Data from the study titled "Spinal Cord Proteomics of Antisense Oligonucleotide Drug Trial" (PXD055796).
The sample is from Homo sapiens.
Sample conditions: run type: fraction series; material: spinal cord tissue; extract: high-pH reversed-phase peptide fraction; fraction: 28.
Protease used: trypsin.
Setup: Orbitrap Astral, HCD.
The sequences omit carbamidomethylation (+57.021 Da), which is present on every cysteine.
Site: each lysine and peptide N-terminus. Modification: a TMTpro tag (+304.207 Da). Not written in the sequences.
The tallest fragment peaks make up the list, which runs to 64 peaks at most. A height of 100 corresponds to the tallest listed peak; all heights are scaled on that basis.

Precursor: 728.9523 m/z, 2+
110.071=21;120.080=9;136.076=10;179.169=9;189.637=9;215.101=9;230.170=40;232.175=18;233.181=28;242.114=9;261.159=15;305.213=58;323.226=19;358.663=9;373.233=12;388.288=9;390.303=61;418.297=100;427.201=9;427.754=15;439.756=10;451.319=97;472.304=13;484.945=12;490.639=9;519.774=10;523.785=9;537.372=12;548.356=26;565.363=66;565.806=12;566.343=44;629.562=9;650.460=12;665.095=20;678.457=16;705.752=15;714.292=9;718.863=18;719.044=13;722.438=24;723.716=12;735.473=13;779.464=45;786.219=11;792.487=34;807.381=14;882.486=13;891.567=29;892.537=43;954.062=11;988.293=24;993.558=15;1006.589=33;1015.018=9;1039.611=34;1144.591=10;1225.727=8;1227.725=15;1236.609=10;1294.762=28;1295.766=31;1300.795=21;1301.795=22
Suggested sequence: IFLGGVDK (prob. 0.99)
Modifications: only the fixed ones | Monoisotopic mass: 1455.8946 Da | Precursor mass error: -3.2 ppm | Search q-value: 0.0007 | Measured neutral mass: 1455.890 Da | Residues the ladder does not order: none
Annotation:
m/z 120.08: imm. F
m/z 215.10: int(VD)
m/z 261.16: int(FL)
m/z 305.21: cleaved tag
m/z 390.30: a(1)
m/z 418.30: b(1)
m/z 451.32: y(1)
m/z 537.37: a(2)
m/z 565.36: b(2)
m/z 566.34: y(2)
m/z 650.46: a(3)
m/z 678.46: b(3)
m/z 722.44: y(4)
m/z 735.47: b(4)
m/z 779.46: y(5)
m/z 792.49: b(5)
m/z 891.57: b(6)
m/z 892.54: y(6)
m/z 1006.59: b(7)
m/z 1039.61: y(7)